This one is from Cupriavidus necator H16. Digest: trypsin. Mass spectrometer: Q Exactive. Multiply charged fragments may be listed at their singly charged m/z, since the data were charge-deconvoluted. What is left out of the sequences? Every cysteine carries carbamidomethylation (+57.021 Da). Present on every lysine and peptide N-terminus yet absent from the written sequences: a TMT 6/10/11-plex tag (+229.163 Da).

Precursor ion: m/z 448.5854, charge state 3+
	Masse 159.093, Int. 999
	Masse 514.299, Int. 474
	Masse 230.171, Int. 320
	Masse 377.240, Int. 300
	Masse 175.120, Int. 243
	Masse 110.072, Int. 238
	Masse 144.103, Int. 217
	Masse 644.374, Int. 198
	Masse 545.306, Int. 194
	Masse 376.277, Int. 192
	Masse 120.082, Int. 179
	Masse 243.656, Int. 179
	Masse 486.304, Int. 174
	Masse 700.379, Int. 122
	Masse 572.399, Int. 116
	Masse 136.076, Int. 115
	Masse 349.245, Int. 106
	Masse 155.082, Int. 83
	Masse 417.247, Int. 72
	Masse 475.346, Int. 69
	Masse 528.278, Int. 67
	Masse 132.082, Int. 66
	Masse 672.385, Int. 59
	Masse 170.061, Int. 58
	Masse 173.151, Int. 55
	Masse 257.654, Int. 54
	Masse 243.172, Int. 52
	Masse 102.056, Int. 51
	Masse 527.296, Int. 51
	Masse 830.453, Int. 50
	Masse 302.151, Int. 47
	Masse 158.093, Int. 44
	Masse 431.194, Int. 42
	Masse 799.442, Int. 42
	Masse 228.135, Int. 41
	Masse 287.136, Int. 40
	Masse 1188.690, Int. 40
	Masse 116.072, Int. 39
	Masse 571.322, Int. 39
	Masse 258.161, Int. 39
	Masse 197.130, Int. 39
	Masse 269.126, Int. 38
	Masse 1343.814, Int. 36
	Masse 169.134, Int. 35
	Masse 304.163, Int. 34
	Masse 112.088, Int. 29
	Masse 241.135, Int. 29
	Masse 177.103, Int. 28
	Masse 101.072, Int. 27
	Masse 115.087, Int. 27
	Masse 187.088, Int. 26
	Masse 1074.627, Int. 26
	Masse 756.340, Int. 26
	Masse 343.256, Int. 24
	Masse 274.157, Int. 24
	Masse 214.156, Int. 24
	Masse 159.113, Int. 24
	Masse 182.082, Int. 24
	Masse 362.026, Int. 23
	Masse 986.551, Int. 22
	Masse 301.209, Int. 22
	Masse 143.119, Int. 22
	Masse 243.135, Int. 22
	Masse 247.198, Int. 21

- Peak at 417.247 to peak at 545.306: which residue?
  Subtraction gives 128.059, which matches the residue mass of glutamine (Q) (128.059).

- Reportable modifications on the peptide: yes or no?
  No modification to report.

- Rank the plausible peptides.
  FHWVQLER (99%)

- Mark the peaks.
  101.072 (Imm-Q) | 102.056 (Imm-E) | 110.072 (Imm-H) | 112.088 (Imm-R-NH3) | 120.082 (Imm-F) | 158.093 (y1-NH3+) | 159.093 (Imm-W) | 175.120 (y1+) | 228.135 (int VQ) | 230.171 (cleaved tag) | 243.135 (int LE) | 257.654 (b2++) | 287.136 (y2-NH3+) | 304.163 (y2+) | 349.245 (a1+) | 377.240 (b1+) | 417.247 (y3+) | 486.304 (a2+) | 514.299 (b2+) | 527.296 (y4-H2O+) | 528.278 (y4-NH3+) | 545.306 (y4+) | 644.374 (y5+) | 672.385 (a3+) | 700.379 (b3+) | 799.442 (b4+) | 830.453 (y6+)

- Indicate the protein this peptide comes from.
  Pyridoxine/pyridoxamine 5'-phosphate oxidase (pdxH, Q0K7Z0), residues 97 to 104.

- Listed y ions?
  y1, y2, y3, y4, y5 and y6.

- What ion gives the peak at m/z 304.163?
  What appears at m/z 304.163 is y2+, namely the last 2 residues (ER), charge 1+.

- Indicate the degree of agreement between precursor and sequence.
  Using the theoretical m/z of 448.5856, one obtains an error of -0.4 ppm.